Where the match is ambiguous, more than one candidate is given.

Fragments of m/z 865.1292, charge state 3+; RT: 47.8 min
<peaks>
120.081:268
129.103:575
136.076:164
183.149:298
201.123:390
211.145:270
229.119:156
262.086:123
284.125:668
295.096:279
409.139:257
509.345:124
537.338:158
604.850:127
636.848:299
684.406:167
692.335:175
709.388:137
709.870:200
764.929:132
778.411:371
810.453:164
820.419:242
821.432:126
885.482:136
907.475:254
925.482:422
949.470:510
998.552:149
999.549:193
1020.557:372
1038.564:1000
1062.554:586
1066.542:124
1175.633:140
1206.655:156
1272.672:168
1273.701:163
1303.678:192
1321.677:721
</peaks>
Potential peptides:
1. EVALDLHFIPADPLLEKLGINM[+15.9949]E [secure]
Calculated mass: 2592.3509 Da; Intensity explained: 81%; Cleavages seen: 13 of 22; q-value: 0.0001; Source protein: H(2)/formate:CoB-CoM heterodisulfide,ferredoxin reductase subunit B1 (hdrB1, Q6LY38); Residues whose order the peaks leave open: E1-V2, A3-H7, P10-A11, L18-I20, M22-E23
Identified fragments:
ion	m/z
immonium F	120.081
IP-CO internal	183.149
a2	201.123
IP internal	211.145
b2	229.119
NM[+15.9949] internal	262.086
PAD internal	284.125
y2	295.096
y3	409.139
y11-CH4SO²⁺	604.850
y11²⁺	636.848
y6	692.335
b13²⁺	709.870
b7	778.411
y7	820.419
b8-H2O	907.475
b8	925.482
y8	949.470
y9-CH4SO	998.552
b18-NH3²⁺	999.549
b9-H2O	1020.557
b9	1038.564
y9	1062.554
y10	1175.633
b11	1206.655
y11	1272.672
b12-H2O	1303.678
b12	1321.677

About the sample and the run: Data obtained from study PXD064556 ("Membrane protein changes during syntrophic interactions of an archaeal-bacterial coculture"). The study's record names Nitratidesulfovibrio vulgaris str. Hildenborough and Methanococcus maripaludis S2. Recorded for this sample: treatment: monoculture; material: whole cells; medium: CCMA medium, anaerobic, 37 °C; time: stationary phase. Digestion of the proteins employed trypsin. Recorded with HCD fragmentation (instrument: Orbitrap Exploris 480).